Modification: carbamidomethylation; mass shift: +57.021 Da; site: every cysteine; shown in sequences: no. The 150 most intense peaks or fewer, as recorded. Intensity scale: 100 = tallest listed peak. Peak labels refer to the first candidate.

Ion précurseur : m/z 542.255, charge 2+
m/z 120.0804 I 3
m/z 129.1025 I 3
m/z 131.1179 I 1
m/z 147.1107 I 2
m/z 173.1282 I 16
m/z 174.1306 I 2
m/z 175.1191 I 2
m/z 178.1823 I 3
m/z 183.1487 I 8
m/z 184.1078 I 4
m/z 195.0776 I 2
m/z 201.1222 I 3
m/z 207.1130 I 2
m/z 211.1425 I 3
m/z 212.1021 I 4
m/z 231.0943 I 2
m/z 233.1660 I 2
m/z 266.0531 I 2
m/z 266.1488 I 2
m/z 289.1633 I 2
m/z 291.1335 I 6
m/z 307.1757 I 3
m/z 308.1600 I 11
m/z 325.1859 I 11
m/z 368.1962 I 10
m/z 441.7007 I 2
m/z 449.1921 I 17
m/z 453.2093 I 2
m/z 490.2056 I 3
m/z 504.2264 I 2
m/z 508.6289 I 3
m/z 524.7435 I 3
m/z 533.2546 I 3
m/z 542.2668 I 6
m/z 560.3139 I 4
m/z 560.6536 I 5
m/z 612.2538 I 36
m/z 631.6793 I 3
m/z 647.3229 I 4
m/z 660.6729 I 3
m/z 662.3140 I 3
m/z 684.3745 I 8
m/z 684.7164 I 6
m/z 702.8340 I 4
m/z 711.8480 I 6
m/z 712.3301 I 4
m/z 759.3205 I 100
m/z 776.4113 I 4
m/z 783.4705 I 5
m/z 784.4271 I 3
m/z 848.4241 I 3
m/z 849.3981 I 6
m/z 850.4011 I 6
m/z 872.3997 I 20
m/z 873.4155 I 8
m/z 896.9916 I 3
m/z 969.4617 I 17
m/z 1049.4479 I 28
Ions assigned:
759.32 → y(5)
612.25 → y(4)
872.40 → y(6)
449.19 → y(3)
969.46 → y(7)
325.19 → b(3)
308.16 → b(3)-NH3
183.15 → internal PI-CO
212.10 → b(2)
184.11 → a(2)
307.18 → b(3)-H2O
533.25 → precursor-H2O^2
211.14 → internal PI
120.08 → immonium F
195.08 → b(2)-NH3
289.16 → y(2)
175.12 → y(1)
Peptide call: NPIFYCNR (secure)
Mods: only the fixed ones | Formula: C48H70N14O13S | Calculated monoisotopic mass: 1082.4967 Da | Intensity explained: 56% | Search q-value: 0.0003 | Taxon: Drosophila melanogaster | Residues whose order the peaks leave open: none

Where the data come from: Material from Drosophila melanogaster was analysed. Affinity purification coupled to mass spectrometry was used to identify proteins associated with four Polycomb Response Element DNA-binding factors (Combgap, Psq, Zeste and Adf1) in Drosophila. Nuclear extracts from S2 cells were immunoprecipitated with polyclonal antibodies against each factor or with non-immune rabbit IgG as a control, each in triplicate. The sample: strain: S2 cells; material: nuclear extract; extract: immunoprecipitation eluate. The peptides come from proteins digested with trypsin. Spectrometer: Orbitrap Fusion Lumos.